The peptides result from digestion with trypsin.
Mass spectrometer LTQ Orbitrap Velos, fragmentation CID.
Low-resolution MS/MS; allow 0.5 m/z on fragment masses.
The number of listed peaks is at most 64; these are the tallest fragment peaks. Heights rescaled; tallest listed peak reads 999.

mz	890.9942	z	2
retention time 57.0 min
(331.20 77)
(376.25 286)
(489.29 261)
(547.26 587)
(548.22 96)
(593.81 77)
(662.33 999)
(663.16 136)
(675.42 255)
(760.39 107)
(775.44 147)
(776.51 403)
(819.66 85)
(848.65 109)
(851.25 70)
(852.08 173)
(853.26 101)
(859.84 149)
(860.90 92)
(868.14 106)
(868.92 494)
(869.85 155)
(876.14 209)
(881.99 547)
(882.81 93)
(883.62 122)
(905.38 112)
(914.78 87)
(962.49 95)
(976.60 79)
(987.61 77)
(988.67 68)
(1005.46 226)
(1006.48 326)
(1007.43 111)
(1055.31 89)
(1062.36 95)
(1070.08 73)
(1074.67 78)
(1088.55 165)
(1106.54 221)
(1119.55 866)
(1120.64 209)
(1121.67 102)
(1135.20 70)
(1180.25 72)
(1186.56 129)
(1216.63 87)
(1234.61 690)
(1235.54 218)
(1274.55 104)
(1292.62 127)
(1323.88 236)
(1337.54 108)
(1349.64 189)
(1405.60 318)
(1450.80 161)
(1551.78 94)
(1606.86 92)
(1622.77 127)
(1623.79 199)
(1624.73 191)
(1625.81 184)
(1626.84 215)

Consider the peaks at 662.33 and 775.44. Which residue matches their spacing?
gap=113.11; residue=leucine or isoleucine (L/I); residue mass=113.08

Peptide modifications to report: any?
Yes, this peptide has a TMT 6/10/11-plex tag on the N-terminus and a TMT 6/10/11-plex tag on K11.

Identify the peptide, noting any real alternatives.
(tmt)-TTDDLTETWLK(tmt)
Probability correct: 99%
Lower-ranked matches: n/a

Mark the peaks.
  331.20 b1
  376.25 y1
  489.29 y2
  547.26 b3
  548.22 b3 iso1
  662.33 b4
  663.16 b4 iso1
  675.42 y3
  775.44 b5
  776.51 y4
  881.99 precursor-H2O++
  905.38 y5
  987.61 b7-H2O
  1005.46 b7
  1006.48 y6
  1007.43 y6 iso1
  1088.55 b8-H2O
  1106.54 b8
  1119.55 y7
  1120.64 y7 iso1
  1216.63 y8-H2O
  1234.61 y8
  1235.54 y8 iso1
  1274.55 b9-H2O
  1292.62 b9
  1349.64 y9
  1405.60 b10
  1450.80 y10